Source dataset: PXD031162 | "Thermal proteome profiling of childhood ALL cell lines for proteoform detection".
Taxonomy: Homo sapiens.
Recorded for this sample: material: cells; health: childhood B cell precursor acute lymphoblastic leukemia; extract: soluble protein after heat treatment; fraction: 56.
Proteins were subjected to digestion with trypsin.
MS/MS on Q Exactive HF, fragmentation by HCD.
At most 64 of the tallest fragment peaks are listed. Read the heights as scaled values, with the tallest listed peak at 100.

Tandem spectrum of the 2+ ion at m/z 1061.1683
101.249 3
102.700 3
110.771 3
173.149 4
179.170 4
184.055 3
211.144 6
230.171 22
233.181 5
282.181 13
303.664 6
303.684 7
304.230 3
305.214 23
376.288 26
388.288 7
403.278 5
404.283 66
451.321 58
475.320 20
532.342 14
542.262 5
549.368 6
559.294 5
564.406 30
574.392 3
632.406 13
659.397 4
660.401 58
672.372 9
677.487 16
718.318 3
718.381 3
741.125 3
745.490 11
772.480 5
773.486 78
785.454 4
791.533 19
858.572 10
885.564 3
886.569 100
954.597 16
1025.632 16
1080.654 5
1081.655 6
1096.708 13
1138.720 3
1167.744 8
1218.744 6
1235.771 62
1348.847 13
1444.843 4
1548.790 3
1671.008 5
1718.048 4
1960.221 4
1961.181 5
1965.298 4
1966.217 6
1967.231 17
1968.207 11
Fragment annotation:
- 451.321: y1 +K[TMTpro]
- 564.406: y2 +L
- 677.487: y3 +L
- 791.533: y4 +N
- 954.597: y5 +Y
- 1025.632: y6 +A
- 1138.720: y7 +L
- 1235.771: y8 +P
- 1348.847: y9 +L
- 1718.048: y13
- 404.283: b1 +[TMTpro]-V
- 475.320: b2 +A
- 532.342: b3 +G
- 660.401: b4 +Q
- 773.486: b5 +L
- 886.569: b6 +L
- 1096.708: b8 +PL
- 1167.744: b9 +A
- 1444.843: b11 +YN
- 1671.008: b13 +LL
- 1218.744: y8-17
- 376.288: a1
- 632.406: a4
- 745.490: a5
- 858.572: a6
- 211.144: int(LP)
- 282.181: int(PLA)
- 672.372: int(PLAYNL)
- 305.214: tag ion
Top candidate: [TMTpro]-VAGQLLPLAYNLLK[TMTpro], 0.99
PTMs: a TMTpro tag on the N-terminus and a TMTpro tag on K14
Chemical formula: C88[13C]14H171N19[15N]4O24
Calculated monoisotopic mass: 2120.3218 Da
Share of listed intensity explained: 80%
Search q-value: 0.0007
Observed mass: 2120.322 Da
Residues the ladder does not order: none